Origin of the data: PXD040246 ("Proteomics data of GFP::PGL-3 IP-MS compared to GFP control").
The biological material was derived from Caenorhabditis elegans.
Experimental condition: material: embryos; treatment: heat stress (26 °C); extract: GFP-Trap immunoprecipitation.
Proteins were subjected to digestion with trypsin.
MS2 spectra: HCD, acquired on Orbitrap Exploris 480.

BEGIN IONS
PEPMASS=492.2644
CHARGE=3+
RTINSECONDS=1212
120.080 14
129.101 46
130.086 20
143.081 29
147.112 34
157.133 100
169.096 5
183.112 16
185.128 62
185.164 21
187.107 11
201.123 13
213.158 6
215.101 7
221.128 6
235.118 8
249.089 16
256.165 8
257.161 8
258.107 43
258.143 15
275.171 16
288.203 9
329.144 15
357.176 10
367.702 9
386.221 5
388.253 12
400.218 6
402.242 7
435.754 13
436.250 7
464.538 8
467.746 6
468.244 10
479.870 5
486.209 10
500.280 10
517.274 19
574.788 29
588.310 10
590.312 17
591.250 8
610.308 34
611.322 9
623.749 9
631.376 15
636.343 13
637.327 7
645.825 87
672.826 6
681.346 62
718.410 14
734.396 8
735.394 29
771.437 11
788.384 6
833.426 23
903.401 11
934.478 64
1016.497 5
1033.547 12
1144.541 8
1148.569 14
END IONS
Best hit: LAAADVTDKSDIQK
Chance of being right: 99%
Alternative assignments: none found
Modifications: none | Precursor error: +2.6 ppm | Intensity explained: 72% | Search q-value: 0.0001 | Organism: Caenorhabditis elegans | Observed mass: 1473.771 Da | Order not fixed by the main ion series: S10-D11
Ions assigned: 157.13 is a2, 645.83 is y12(2+), 934.48 is y8, 681.35 is y13(2+), 185.13 is b2, 129.10 is y1-H2O, 258.11 is internal AAD, 610.31 is y11(2+), 147.11 is y1, 574.79 is y10(2+), 143.08 is internal AA, 833.43 is y7, 130.09 is y1-NH3, 517.27 is y9(2+), 590.31 is y5, 275.17 is y2, 183.11 is internal VT-H2O, 258.14 is y2-NH3, 329.14 is internal AAAD, 1148.57 is y10, 718.41 is y6, 201.12 is internal VT, 388.25 is y3, 1033.55 is y9, 187.11 is internal DV-CO, 357.18 is internal DIQ, 257.16 is y2-H2O, 256.17 is b3, 215.10 is internal DV, 467.75 is y8(2+), 672.83 is y13-NH3(2+)